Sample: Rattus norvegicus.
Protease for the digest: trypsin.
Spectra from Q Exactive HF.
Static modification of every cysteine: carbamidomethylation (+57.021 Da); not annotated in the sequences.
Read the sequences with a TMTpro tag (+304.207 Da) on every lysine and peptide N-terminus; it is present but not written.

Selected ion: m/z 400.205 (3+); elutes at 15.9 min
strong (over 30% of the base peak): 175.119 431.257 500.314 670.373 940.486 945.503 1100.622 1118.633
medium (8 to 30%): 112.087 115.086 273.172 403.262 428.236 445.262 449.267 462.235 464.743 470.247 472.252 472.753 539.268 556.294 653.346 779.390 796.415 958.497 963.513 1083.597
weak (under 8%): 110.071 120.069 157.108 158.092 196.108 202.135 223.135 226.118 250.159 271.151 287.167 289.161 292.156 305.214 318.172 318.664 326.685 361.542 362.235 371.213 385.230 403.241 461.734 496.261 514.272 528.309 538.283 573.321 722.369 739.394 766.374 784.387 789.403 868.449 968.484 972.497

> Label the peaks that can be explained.
y_1 +R at 175.119, y_4 +GGR at 445.262, y_4++ at 223.135, y_5 +Q at 573.321, y_5++ at 287.167, y_6 +P at 670.373, b_1 +G at 362.235, y_1-H2O at 157.108, y_1-NH3 at 158.092, y_3-NH3 at 371.213, y_4-NH3 at 428.236, y_5-NH3 at 556.294, y_6-NH3 at 653.346, y_7-H3PO4 at 739.394, b_2-H3PO4 at 431.257, b_3-H3PO4 at 528.309, internal GGR at 271.151, internal PQGGR at 496.261, imm R-NH3 at 112.087, tag ion at 305.214

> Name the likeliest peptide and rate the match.
GS[Phospho]PQGGRR (almost certain)

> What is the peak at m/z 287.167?
The signal at m/z 287.167 is annotated y_5++: the last 5 residues (QGGRR), charge 2+.

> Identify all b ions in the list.
b1.

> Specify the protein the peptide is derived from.
Capping protein regulator and myosin 1 linker 1 (Carmil1, A0A8I6A2B1), residues 1154 to 1161 (other genes whose proteins hold it: 1).